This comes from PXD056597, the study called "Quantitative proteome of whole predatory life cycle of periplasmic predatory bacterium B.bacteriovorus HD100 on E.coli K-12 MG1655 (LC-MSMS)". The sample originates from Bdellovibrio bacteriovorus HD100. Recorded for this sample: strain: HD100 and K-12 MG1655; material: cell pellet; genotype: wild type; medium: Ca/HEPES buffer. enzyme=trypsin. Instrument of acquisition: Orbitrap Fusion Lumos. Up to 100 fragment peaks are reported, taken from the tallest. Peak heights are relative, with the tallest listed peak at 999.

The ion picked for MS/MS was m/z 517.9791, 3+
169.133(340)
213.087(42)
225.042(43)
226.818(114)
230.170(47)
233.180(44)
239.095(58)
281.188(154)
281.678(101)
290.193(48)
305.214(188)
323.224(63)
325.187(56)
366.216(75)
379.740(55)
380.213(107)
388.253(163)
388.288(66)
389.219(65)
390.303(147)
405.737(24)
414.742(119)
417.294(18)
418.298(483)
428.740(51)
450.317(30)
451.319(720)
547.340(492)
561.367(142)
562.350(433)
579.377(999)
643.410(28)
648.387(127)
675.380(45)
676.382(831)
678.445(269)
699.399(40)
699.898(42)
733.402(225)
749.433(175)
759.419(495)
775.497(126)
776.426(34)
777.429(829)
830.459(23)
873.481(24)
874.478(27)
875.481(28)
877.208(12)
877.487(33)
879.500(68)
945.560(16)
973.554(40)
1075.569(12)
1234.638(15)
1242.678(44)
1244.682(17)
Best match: [TMTpro]-IEETPVQK[TMTpro] (high, 99%)
Theoretical neutral mass: 1550.9165 Da; Precursor mass error: -0.7 ppm; Backbone bonds with an ion: 7 of 7; From protein: Lon protease 2 (lon2, Q6MGP8); Neutral mass: 1550.915 Da
Matched peaks: 451.319: y1; 579.377: y2; 290.193: y2^2+; 678.445: y3; 775.497: y4; 388.253: y4^2+; 418.298: b1; 547.340: b2; 676.382: b3; 777.429: b4; 874.478: b5; 973.554: b6; 561.367: y2-H2O; 562.350: y2-NH3; 281.678: y2-NH3^2+; 379.740: y4-NH3^2+; 759.419: b4-H2O; 390.303: a1; 648.387: a3; 749.433: a4; 945.560: a6; 325.187: int(PVQ); 305.214: intact tag; 875.481: b5 isotope